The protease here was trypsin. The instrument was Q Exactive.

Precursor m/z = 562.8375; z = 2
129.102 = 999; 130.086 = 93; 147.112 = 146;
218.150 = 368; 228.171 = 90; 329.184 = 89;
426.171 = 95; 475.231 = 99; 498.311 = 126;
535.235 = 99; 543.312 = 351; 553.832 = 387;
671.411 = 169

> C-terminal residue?
Lysine, K.

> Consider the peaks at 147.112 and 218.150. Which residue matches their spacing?
Peak-to-peak difference 71.038; matches alanine (A), residue mass 71.037.

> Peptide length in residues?
10 amino acid residues.

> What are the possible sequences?
EPVKKPVEAK (prob. 0.99)

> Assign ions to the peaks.
y1-H2O+ at 129.102; precursor-H2O++ at 553.832; y2+ at 218.150; y5+ at 543.312; y6+ at 671.411; y1+ at 147.112; y9++ at 498.311; y1-NH3+ at 130.086; VK internal at 228.171; y3-H2O+ at 329.184

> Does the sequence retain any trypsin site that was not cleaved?
1 missed, following K4.